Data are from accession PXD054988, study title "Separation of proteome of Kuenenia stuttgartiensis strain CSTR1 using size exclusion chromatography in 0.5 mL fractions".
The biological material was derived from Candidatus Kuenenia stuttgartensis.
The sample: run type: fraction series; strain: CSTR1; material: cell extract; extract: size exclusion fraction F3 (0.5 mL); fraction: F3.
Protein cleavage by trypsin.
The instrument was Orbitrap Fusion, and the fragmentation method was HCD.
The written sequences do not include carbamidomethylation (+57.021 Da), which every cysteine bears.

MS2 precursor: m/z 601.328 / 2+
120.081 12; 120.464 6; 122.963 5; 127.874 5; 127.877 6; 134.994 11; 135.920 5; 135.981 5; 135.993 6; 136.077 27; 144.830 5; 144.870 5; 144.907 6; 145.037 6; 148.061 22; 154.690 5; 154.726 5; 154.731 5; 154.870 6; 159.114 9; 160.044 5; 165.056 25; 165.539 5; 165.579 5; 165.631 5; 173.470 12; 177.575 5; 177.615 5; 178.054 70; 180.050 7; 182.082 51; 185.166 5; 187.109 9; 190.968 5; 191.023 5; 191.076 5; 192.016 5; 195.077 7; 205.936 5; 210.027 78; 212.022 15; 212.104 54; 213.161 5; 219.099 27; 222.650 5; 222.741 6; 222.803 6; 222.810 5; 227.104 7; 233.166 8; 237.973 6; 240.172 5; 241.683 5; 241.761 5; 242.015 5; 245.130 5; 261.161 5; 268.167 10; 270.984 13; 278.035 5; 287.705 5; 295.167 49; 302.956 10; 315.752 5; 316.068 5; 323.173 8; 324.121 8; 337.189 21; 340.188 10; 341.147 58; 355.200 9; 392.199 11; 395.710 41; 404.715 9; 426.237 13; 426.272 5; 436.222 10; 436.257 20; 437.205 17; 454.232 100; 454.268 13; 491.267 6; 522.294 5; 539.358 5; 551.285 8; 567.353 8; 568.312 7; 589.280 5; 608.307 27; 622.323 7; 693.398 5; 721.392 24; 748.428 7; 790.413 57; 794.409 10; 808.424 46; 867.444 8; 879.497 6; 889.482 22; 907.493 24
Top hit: NPEIPGISVLY
ID confidence: high
Modifications: none
Calculated mass: 1200.6390 Da
Matched intensity: 50%
Backbone bonds with an ion: 9 of 10
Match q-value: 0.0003
Order not fixed by the main ion series: N1-P2
Peak assignments: {"182.08": "y1+", "295.17": "y2+", "748.43": "y7+", "212.10": "b2+", "341.15": "b3+", "454.23": "b4+", "551.29": "b5+", "608.31": "b6+", "721.39": "b7+", "808.42": "b8+", "907.49": "b9+", "195.08": "b2-NH3+", "324.12": "b3-NH3+", "436.22": "b4-H2O+", "437.21": "b4-NH3+", "790.41": "b8-H2O+", "889.48": "b9-H2O+", "426.24": "a4+", "693.40": "a7+", "879.50": "a9+", "159.11": "SV-CO internal", "185.17": "VL-CO internal", "187.11": "SV internal", "213.16": "VL internal", "227.10": "PE internal", "268.17": "IPG internal", "340.19": "PEI internal", "355.20": "PGIS internal", "454.27": "PGISV internal", "567.35": "PGISVL internal", "136.08": "imm. Y"}